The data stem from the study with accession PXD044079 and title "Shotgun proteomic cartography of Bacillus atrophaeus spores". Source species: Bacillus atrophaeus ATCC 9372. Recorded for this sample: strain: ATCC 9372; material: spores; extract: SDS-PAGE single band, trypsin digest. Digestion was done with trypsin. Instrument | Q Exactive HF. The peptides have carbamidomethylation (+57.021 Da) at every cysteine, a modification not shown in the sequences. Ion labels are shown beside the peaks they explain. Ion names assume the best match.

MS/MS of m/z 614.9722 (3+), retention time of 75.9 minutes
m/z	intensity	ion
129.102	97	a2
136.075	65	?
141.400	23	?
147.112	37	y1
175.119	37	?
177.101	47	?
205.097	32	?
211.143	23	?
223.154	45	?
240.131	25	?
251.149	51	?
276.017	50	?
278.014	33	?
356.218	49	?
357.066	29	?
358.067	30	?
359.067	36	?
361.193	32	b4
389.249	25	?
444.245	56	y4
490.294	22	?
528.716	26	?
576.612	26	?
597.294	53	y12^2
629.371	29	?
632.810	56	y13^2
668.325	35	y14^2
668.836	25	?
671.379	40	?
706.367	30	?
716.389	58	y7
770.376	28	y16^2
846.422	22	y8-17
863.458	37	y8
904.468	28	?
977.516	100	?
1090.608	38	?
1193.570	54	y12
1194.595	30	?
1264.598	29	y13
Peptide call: VGFGFAAGGSEFGSKPAEK [0.99]
PTMs: none
Formula: C84H123N21O26
Mass error: -0.0 ppm
Cleavages seen: 9 of 18
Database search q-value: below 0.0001
Protein: YtfJ (BATR1942_12485, A0ABN3ZEK2)
Protein's organism: Bacillus atrophaeus
Measured neutral mass: 1841.895 Da